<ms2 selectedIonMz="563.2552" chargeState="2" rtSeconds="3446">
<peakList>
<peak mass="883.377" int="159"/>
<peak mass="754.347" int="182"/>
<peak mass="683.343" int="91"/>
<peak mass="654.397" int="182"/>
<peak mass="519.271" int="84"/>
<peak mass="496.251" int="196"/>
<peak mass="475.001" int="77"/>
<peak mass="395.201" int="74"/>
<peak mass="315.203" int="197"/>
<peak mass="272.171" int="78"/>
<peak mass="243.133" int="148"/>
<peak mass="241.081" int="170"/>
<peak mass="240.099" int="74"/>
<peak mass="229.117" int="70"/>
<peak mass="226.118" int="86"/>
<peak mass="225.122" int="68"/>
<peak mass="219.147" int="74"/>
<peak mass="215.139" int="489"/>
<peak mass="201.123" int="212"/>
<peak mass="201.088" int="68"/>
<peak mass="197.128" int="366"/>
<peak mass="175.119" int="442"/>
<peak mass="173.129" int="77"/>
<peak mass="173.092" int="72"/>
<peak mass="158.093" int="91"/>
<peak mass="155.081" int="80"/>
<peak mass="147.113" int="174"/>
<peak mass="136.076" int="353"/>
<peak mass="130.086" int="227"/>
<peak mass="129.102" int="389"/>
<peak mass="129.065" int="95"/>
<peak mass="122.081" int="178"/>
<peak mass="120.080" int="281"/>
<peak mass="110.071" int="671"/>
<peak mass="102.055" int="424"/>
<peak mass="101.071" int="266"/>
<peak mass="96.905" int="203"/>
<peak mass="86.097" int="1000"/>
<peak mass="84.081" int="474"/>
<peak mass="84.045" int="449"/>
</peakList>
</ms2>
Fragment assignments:
Imm-E-18: 84.045
Imm-L/I: 86.097
a1: 102.055
Imm-Y: 136.076
y1-17: 158.093
y1: 175.119
a2: 215.139
b2-18: 225.122
b2: 243.133
y3: 395.201
y4: 496.251
y7: 883.377
Potential peptides:
- EIEEETGYR: 99%
Calculated mass: 1124.4986 Da
Precursor error: -2.4 ppm
Share of listed intensity explained: 43%
Bond coverage: 4 of 8
Measured neutral mass: 1124.496 Da
Order not shown by the fragments: E1-I2, G7-Y8

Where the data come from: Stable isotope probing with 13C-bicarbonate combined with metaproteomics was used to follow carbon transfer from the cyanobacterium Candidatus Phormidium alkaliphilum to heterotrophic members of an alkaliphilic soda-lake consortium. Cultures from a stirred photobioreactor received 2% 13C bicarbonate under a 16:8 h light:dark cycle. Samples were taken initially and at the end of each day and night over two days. The protease used was trypsin. The spectra come from Q Exactive, and fragmentation was by HCD.